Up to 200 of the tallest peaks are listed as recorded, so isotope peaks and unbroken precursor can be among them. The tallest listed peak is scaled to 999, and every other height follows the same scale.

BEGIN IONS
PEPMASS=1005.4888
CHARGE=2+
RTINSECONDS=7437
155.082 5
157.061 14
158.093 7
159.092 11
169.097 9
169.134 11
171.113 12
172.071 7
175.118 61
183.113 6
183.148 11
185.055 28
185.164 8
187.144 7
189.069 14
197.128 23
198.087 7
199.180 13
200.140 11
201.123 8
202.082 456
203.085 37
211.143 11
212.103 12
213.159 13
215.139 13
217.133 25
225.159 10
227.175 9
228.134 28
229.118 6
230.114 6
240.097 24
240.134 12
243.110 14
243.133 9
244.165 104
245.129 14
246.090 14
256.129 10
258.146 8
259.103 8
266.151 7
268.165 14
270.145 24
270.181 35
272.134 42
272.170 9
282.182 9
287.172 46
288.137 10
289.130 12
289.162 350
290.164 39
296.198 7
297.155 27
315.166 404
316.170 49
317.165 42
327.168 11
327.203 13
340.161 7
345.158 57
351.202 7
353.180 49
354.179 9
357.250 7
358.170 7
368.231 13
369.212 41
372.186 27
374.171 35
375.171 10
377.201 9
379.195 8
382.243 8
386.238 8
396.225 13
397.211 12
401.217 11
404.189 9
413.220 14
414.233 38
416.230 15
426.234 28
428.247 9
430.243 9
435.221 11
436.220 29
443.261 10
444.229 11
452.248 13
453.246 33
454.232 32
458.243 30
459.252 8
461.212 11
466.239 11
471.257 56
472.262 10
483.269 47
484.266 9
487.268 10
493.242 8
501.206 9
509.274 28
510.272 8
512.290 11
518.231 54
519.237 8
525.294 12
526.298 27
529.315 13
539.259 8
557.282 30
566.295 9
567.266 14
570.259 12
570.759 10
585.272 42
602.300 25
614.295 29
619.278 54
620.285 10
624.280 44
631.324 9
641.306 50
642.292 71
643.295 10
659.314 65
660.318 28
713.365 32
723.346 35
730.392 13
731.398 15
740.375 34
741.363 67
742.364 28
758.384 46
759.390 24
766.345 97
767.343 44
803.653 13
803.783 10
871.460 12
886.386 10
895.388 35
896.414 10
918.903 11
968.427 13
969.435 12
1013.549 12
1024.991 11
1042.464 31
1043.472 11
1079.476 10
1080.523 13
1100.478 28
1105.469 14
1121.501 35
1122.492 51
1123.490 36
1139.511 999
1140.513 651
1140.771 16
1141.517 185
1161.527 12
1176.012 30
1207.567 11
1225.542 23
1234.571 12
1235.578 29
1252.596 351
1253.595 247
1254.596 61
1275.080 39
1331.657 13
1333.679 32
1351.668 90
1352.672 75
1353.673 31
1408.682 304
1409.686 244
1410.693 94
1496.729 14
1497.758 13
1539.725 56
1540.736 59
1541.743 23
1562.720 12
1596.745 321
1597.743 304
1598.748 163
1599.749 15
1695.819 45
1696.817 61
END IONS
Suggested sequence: SNLVGMGVIPFEFTGGDNR (prob. 0.99)
PTMs: none; Formula: C88H136N24O28S; Monoisotopic mass: 2008.9677 Da; Precursor mass error: -2.3 ppm; Intensity explained: 82%; Bond coverage: 17 of 18; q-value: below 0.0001; Source protein: Aconitate hydratase (acnA, Q5LR20); Species: Ruegeria pomeroyi; Stretches of unproven order: S1-N2
Fragment ions:
175.118 y1
289.162 y2
404.189 y3
461.212 y4
518.231 y5
619.278 y6
766.345 y7
895.388 y8
1042.464 y9
1139.511 y10
570.259 y10^2+
1252.596 y11
1351.668 y12
1408.682 y13
1539.725 y14
1596.745 y15
1695.819 y16
202.082 b2
315.166 b3
414.233 b4
471.257 b5
602.300 b6
659.314 b7
758.384 b8
158.093 y1-17
272.134 y2-17
501.206 y5-17
1121.501 y10-18
1122.492 y10-17
1235.578 y11-17
185.055 b2-17
297.155 b3-18
396.225 b4-18
397.211 b4-17
453.246 b5-18
454.232 b5-17
585.272 b6-17
641.306 b7-18
642.292 b7-17
740.375 b8-18
741.363 b8-17
287.172 a3
386.238 a4
443.261 a5
631.324 a7
730.392 a8
183.148 IP-28 internal
185.164 LV-28 internal
189.069 GM internal
200.140 NL-28 internal
211.143 IP internal
213.159 LV internal
217.133 PF-28 internal
228.134 NL internal
245.129 PF internal
246.090 GMG internal
270.181 LVG internal
288.137 VGM internal
327.203 NLV internal
345.158 VGMG internal
374.171 PFE internal
203.085 b2 isotope
290.164 y2 isotope
316.170 b3 isotope
375.171 PFE internal isotope
472.262 b5 isotope
519.237 y5 isotope
570.759 y10^2+ isotope
620.285 y6 isotope
643.295 b7-17 isotope
660.318 b7 isotope
742.364 b8-17 isotope
759.390 b8 isotope
767.343 y7 isotope
1043.472 y9 isotope
1123.490 y10-17 isotope
1140.513 y10 isotope
1141.517 y10 2nd isotope
1253.595 y11 isotope
1254.596 y11 2nd isotope
1352.672 y12 isotope
1353.673 y12 2nd isotope
1409.686 y13 isotope
1410.693 y13 2nd isotope
1540.736 y14 isotope
1541.743 y14 2nd isotope
1597.743 y15 isotope
1598.748 y15 2nd isotope
1599.749 y15 3rd isotope
1696.817 y16 isotope

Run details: Species in the dataset: Alteromonas macleodii and Ruegeria pomeroyi DSS-3. Sample conditions: strain: DSS-3; material: cells; medium: acetate. Digestion of the proteins employed trypsin. Tandem mass spectra were obtained on Orbitrap Fusion.